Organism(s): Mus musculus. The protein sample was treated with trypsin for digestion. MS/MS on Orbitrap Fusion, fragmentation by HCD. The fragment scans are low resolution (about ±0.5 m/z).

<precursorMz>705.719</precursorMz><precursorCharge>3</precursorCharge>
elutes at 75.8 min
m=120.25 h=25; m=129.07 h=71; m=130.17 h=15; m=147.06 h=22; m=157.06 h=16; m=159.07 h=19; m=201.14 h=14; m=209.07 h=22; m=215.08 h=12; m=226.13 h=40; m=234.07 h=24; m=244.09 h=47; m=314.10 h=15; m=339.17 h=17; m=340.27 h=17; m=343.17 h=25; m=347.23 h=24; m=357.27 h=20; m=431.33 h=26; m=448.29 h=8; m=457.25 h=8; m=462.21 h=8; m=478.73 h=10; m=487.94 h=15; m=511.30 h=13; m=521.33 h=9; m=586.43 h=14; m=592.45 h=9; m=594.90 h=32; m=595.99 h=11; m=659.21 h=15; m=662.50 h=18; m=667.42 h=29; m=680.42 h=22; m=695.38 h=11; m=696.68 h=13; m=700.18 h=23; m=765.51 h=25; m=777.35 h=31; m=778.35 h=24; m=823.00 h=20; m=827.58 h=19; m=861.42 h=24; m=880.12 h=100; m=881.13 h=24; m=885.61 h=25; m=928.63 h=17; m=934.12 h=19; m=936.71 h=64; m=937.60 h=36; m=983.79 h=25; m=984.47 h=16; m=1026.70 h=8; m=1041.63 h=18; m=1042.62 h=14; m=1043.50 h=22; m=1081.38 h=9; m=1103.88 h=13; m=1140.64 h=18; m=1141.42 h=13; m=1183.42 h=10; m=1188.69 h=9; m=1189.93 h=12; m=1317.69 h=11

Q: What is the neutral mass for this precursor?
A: 2114.135 Da [(m/z − 1.00728) × 3].

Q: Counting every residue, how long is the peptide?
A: Peptide length = 18 residues.

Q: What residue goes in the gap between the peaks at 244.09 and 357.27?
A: The peaks are 113.18 apart, matching leucine or isoleucine (L/I) with residue mass 113.08.

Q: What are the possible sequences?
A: DKINDLVEFPVRNLDLSK, high, 99%

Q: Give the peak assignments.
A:
- 147.06: y1
- 234.07: y2
- 347.23: y3
- 462.21: y4
- 1041.63: y9
- 521.33: y9 2+
- 1188.69: y10
- 594.90: y10 2+
- 1317.69: y11
- 659.21: y11 2+
- 765.51: y13 2+
- 823.00: y14 2+
- 880.12: y15 2+
- 936.71: y16 2+
- 244.09: b2
- 357.27: b3
- 827.58: b14 2+
- 129.07: y1-H2O
- 226.13: b2-H2O
- 339.17: b3-H2O
- 120.25: imm F
- 1042.62: y9 isotope

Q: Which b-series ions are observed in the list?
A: b2, b3 and b14.

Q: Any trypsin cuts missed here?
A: 2 found, after K2 and R12.

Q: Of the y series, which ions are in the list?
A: y1, y2, y3, y4, y9, y10, y11, y13, y14, y15 and y16.

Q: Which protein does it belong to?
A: Ubiquitin carboxyl-terminal hydrolase 19 (Usp19, Q3UJD6), residues 1161 to 1178.